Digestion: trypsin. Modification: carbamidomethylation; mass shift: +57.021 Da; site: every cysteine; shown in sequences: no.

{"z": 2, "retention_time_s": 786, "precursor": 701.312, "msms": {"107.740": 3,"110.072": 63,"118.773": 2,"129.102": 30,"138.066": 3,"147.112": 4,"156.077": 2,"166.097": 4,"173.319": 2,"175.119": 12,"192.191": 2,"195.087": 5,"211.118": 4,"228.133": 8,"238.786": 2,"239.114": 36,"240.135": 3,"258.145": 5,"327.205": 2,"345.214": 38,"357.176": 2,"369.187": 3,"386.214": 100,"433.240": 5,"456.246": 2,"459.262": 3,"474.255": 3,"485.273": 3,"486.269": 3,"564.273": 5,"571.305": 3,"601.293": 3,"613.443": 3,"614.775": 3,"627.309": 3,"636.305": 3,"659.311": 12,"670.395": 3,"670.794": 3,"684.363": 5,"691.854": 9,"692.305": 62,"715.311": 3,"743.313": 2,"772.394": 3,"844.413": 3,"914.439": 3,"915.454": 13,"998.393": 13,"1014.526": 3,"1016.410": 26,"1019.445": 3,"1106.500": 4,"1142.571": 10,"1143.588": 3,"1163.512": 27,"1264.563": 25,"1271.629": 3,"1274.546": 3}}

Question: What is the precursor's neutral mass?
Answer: The value is 1400.609 Da, the product of (m/z − 1.00728) and 2.

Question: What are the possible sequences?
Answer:
1. HTGSSCIGTDPNR - 0.99

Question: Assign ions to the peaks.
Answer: 386.21 (y3); 110.07 (immonium H); 692.31 (p-H2O++); 239.11 (b2); 1163.51 (y11); 1016.41 (b10); 1264.56 (y12); 998.39 (b10-H2O); 175.12 (y1); 659.31 (y6); 1106.50 (y10); 211.12 (a2); 369.19 (y3-NH3); 772.39 (y7); 1019.45 (y9); 743.31 (b7)

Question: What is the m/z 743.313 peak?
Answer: That peak, m/z 743.313, is b7: the first 7 residues (HTGSSCI), charge 1+.

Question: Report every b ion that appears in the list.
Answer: b2, b7 and b10.

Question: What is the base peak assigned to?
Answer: The m/z 386.214 peak is y3, meaning the last 3 residues (PNR), charge 1+.

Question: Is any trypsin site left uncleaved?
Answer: No, none.